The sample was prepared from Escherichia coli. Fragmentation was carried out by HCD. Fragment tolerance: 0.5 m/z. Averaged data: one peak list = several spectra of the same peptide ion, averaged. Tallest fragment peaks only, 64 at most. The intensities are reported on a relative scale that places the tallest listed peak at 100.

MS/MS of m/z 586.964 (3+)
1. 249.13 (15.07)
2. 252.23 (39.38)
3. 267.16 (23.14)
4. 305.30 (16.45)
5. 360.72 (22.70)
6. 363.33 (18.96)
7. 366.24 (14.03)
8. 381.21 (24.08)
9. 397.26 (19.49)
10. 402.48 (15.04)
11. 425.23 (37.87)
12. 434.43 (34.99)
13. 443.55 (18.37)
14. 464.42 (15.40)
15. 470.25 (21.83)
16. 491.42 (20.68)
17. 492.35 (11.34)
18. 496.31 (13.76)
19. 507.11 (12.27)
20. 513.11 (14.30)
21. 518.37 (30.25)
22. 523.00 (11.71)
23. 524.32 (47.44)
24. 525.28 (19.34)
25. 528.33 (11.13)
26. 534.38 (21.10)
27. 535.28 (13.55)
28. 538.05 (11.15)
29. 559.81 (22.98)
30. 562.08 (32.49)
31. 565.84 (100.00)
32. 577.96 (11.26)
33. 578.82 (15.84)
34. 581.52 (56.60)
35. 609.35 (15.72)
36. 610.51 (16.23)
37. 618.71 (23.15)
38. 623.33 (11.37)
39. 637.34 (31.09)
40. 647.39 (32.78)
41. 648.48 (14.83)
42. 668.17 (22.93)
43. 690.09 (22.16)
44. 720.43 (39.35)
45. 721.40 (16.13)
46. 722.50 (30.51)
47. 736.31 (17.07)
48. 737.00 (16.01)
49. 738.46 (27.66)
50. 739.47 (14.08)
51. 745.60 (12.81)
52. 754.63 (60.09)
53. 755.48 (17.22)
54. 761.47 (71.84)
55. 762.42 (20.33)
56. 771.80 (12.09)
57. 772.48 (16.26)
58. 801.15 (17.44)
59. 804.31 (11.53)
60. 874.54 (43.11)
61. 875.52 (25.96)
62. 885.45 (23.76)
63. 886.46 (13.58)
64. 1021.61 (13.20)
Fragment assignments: 874.54 [y7] | 1021.61 [y8 +M[+15.9949]] | 562.08 [y9²⁺ +T] | 618.71 [y10²⁺ +L] | 668.17 [y11²⁺ +V] | 801.15 [y13²⁺ +EH] | 425.23 [b4] | 524.32 [b5 +V] | 637.34 [b6 +L] | 738.46 [b7 +T] | 885.45 [b8 +M[+15.9949]] | 443.55 [b8²⁺] | 559.81 [b10²⁺ +L[+6.0201]N] | 623.33 [y5-H2O] | 720.43 [b7-H2O] | 360.72 [b7-H2O²⁺] | 434.43 [b8-H2O²⁺] | 397.26 [a4] | 496.31 [a5] | 609.35 [a6 or y10-H2O²⁺] | 525.28 [b5 iso1] | 721.40 [b7-H2O iso1] | 739.47 [b7 iso1] | 875.52 [y7 iso1] | 886.46 [b8 iso1]
Putative IDs:
1. SAEHVLTM[+15.9949]L[+6.0201]NEHEVK - 99%
PTMs: oxidation on M8 and a heavy SILAC label on L9
Formula: C68[13C]6H121N21O26S
Source protein: Glutamine synthetase (glnA, P0A9C5)
Location: 2-16
Species: Escherichia coli
Order taken from the database: S1-A2, E3-H4, L9-N10, E11-K15